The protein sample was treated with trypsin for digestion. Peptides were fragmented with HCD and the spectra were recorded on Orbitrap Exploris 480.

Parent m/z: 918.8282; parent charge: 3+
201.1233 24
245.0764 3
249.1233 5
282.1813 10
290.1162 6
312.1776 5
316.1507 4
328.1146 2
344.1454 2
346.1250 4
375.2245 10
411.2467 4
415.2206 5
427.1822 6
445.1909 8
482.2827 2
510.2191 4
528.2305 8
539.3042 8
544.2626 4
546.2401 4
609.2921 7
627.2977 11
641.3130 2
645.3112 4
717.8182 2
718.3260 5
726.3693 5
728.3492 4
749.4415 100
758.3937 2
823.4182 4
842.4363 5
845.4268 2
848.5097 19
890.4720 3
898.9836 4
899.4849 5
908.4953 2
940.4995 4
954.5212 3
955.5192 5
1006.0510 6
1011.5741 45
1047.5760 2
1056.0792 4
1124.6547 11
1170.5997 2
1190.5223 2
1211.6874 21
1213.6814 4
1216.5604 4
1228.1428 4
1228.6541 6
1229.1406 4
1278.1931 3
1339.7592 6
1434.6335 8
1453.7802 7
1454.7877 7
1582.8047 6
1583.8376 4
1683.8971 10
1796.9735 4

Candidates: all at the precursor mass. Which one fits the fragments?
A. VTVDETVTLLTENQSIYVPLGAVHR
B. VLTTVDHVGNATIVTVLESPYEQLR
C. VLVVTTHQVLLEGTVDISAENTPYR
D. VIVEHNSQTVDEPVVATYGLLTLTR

It's A: VTVDETVTLLTENQSIYVPLGAVHR.

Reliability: 0.99
Matched peaks: 312.1776 -> y2; 411.2467 -> y3; 482.2827 -> y4; 539.3042 -> y5; 749.4415 -> y7; 375.2245 -> y7^2+; 848.5097 -> y8; 1011.5741 -> y9; 1124.6547 -> y10; 1211.6874 -> y11; 1339.7592 -> y12; 1453.7802 -> y13; 1683.8971 -> y15; 842.4363 -> y15^2+; 1796.9735 -> y16; 898.9836 -> y16^2+; 955.5192 -> y17^2+; 1006.0510 -> y18^2+; 1228.1428 -> y22^2+; 201.1233 -> b2; 415.2206 -> b4; 544.2626 -> b5; 645.3112 -> b6; 845.4268 -> b8; 890.4720 -> y16-17^2+; 282.1813 -> b3-18; 627.2977 -> b6-18; 726.3693 -> b7-18; 940.4995 -> b9-18; 245.0764 -> int DE; 316.1507 -> int TVD; 328.1146 -> int DET-18; 344.1454 -> int VDE; 346.1250 -> int DET; 445.1909 -> int TVDE; 899.4849 -> y16^2+ iso1; 1228.6541 -> y22^2+ iso1; 1454.7877 -> y13 iso1